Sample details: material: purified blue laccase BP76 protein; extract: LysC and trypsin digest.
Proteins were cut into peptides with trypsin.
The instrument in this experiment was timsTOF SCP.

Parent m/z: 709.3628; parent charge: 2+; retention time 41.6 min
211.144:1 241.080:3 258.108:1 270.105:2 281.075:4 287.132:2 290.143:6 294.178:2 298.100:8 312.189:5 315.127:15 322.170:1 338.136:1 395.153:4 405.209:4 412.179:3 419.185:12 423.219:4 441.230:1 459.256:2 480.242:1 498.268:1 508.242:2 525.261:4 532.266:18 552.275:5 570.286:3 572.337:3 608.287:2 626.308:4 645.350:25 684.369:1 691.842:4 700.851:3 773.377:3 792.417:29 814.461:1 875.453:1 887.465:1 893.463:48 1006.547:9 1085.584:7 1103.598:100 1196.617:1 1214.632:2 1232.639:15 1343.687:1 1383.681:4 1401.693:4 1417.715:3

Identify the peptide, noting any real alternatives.
GQEPITFLLEDR, probability 0.99

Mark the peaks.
{"211.144": "PI internal", "258.108": "QE internal", "287.132": "a3", "290.143": "y2", "294.178": "PIT-H2O internal", "298.100": "b3-NH3", "312.189": "PIT internal", "315.127": "b3", "395.153": "b4-NH3", "412.179": "b4", "419.185": "y3", "441.230": "EPIT internal", "459.256": "PITF internal", "525.261": "b5", "532.266": "y4", "572.337": "PITFL internal", "626.308": "b6", "645.350": "y5", "700.851": "parent-NH3 2+", "773.377": "b7", "792.417": "y6", "875.453": "y7-H2O", "893.463": "y7", "1006.547": "y8", "1085.584": "y9-H2O", "1103.598": "y9", "1214.632": "y10-H2O", "1232.639": "y10", "1417.715": "parent"}

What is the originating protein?
Laccase BP76 (A0A0S3AND7), residues 244 to 255.

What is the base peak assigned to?
m/z 1103.598 is y9: the last 9 residues (PITFLLEDR), charge 1+.

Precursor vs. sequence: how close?
Error -9.8 ppm vs. calculated m/z 709.3697.